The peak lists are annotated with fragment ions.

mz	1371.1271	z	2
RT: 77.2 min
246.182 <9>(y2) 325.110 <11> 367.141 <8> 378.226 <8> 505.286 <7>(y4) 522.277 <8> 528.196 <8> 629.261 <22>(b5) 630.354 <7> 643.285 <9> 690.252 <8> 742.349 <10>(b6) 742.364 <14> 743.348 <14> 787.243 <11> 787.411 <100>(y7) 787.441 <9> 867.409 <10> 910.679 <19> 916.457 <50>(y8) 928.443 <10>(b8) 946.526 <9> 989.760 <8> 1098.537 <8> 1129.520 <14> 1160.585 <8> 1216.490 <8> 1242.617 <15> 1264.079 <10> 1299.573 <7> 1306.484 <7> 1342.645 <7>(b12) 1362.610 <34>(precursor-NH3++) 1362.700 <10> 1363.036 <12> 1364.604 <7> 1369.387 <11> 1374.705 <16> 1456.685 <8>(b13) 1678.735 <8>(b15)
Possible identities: {"AYHEQLSVAEITNAC[Trioxidation]FEPANQMVK": "40%"}
Neutral mass: 2740.240 Da

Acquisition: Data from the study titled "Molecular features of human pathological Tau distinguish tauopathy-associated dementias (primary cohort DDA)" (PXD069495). Source species: Homo sapiens. Peptides were generated by digestion with trypsin. Spectrometer: timsTOF Pro.